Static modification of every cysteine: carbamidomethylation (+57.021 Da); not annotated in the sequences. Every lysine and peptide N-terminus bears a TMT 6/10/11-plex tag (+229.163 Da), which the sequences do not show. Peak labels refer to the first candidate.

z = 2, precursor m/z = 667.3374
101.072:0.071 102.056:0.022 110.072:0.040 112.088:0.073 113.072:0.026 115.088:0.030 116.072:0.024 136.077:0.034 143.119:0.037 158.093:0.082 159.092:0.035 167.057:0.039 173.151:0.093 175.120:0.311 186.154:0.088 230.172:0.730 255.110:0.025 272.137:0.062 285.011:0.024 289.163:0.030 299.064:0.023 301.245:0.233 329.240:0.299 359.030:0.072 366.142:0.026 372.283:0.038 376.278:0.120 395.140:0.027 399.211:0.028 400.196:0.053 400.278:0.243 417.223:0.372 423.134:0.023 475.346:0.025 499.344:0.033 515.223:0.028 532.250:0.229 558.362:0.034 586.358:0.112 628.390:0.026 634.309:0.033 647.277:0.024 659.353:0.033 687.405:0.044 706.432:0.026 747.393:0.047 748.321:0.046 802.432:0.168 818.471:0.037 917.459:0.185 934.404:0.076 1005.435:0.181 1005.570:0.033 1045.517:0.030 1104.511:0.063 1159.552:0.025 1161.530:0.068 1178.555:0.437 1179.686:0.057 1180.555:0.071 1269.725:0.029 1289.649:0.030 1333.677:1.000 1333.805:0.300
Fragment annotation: y1+ = 175.12 | y2+ = 289.16 | y3+ = 417.22 | y4+ = 532.25 | y5+ = 647.28 | y6+ = 748.32 | y7+ = 934.40 | y8+ = 1005.44 | b1+ = 329.24 | b2+ = 400.28 | b3+ = 586.36 | b4+ = 687.41 | b5+ = 802.43 | b6+ = 917.46 | b7+ = 1045.52 | b8+ = 1159.55 | y1-NH3+ = 158.09 | y2-NH3+ = 272.14 | y3-H2O+ = 399.21 | y3-NH3+ = 400.20 | y4-NH3+ = 515.22 | a1+ = 301.25 | a2+ = 372.28 | a3+ = 558.36 | prec+ = 1333.68 | Imm-Q = 101.07 | Imm-R-NH3 = 112.09 | Imm-W = 159.09 | whole tag = 230.17
Assignment: VAWTDDQNR - near certain
Mods: only the fixed ones
Monoisotopic mass: 1332.6625 Da
Error: -1.7 ppm
Source protein: Glutamate dehydrogenase (gdhA2, Q0JZU7)
Observed mass: 1332.660 Da

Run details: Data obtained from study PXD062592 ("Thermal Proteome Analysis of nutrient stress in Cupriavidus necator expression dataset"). Species: Cupriavidus necator H16. The sample: strain: H16; material: cells. Proteolysis: trypsin. The mass spectrometer was Q Exactive. Fragments with a clear isotope pattern were recalculated as singly charged ions.